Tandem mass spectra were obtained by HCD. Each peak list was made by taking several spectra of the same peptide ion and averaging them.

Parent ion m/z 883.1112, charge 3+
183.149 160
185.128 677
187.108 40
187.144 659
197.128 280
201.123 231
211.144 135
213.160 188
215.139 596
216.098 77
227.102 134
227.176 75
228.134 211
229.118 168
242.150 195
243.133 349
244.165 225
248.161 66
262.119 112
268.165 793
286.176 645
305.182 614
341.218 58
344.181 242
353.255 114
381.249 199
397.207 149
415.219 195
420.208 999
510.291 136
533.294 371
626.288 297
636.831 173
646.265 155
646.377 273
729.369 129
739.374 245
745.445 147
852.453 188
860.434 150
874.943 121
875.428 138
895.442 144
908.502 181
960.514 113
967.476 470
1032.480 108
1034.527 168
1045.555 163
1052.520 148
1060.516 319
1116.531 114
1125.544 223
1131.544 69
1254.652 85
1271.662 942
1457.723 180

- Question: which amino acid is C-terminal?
  Lysine, i.e. K.

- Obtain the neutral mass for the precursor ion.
  Mass (neutral) 2646.312 Da, computed as (m/z − 1.00728) × 3.

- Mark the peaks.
  248.161 y2, 305.182 y3, 420.208 y4, 533.294 y5, 646.377 y6, 745.445 y7, 908.502 y8, 1271.662 y11, 729.369 y12^2, 895.442 y15^2, 967.476 y17^2, 1060.516 y18^2, 185.128 b2, 286.176 b3, 1116.531 y19-17^2, 268.165 b3-18, 381.249 b4-18, 510.291 b5-18, 187.144 int. TL-28, 197.128 int. TL-18, 201.123 int. IN(+0.98)-28, 213.160 int. VI, 215.139 int. TL, 216.098 int. GSA, 227.102 int. PE, 227.176 int. II, 229.118 int. IN(+0.98), 243.133 int. LE, 262.119 int. FN, 344.181 int. TLE, 415.219 int. ATLE, 626.288 int. PEHYV, 739.374 int. PEHYVI

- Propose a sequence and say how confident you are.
  1. LATLEWGSAFNWPEHYVIIN(+0.98)GTK: very high

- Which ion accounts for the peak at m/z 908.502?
  Identity of m/z 908.502: y8 - the last 8 residues (YVIINGTK), charge 1+.

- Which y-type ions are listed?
  y2, y3, y4, y5, y6, y7, y8, y11, y12, y15, y17 and y18.

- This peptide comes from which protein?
  2,7-anhydro-N-acetylneuraminate hydratase (nanY, P39353), residues 224 to 246.